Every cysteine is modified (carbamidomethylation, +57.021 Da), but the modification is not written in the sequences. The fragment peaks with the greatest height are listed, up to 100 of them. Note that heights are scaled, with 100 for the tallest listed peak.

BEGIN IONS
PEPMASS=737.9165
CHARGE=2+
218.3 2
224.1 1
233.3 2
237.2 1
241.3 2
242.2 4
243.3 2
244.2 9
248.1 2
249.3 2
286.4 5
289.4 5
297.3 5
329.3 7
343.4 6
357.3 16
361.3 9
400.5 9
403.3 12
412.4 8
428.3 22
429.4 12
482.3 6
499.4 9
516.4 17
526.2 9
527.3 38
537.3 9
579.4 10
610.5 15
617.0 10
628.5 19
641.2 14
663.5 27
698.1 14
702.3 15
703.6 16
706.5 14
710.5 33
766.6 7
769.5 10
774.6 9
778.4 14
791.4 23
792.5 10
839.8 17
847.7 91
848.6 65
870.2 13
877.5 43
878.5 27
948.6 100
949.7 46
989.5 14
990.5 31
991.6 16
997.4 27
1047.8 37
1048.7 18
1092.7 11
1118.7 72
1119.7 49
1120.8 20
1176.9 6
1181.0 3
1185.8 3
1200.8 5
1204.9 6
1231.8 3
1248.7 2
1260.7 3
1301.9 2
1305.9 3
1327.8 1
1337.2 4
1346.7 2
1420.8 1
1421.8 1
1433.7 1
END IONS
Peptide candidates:
1) DAGIAVTPFITLTR	highly likely, 90%
PTMs: none | Elemental formula: C67H111N17O20 | Monoisotopic mass: 1473.8191 Da | Precursor error: -0.5 ppm | Explained intensity: 45% | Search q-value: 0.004 | Neutral mass: 1473.818 Da | Order not shown by the fragments: D1-G3, P8-R14
Fragment ions:
244.2,b3
329.3,a4
357.3,b4
428.3,b5
499.4,a6
527.3,b6
610.5,b7-H2O
628.5,b7
847.7,y7
948.6,y8
949.7,y8 M+1
1047.8,y9
1048.7,y9 M+1
1118.7,y10
1119.7,y10 M+1
1231.8,y11

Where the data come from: Protein digestion was performed with trypsin. The instrument was LTQ Orbitrap Velos. Fragment m/z values are accurate only to about 0.5.